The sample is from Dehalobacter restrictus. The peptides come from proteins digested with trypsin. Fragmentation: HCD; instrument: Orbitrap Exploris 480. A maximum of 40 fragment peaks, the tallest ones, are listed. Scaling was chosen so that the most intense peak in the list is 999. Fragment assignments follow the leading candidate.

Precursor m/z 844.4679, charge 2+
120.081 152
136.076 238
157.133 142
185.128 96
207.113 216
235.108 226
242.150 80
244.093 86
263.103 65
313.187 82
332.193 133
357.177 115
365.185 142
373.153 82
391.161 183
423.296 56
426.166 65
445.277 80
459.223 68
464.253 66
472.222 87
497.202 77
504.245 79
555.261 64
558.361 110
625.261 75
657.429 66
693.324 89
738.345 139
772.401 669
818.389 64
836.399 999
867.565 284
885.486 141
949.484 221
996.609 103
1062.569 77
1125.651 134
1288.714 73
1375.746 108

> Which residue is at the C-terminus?
Lysine (K).

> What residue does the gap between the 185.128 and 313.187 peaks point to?
That is a gap of 128.059, so it matches glutamine (Q) (residue mass 128.059).

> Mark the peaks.
332.193 [y4+], 445.277 [y5+], 558.361 [y6+], 657.429 [y7+], 867.565 [y9+], 996.609 [y10+], 1125.651 [y11+], 1288.714 [y12+], 1375.746 [y13+], 185.128 [b2+], 313.187 [b3+], 157.133 [a2+], 242.150 [internal-IAG], 423.296 [internal-PIVL], 136.076 [immonium Y]

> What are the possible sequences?
- ALQSYEEPIVLIAGGK [high]

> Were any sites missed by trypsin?
No missed cleavages.

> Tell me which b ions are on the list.
b2 and b3.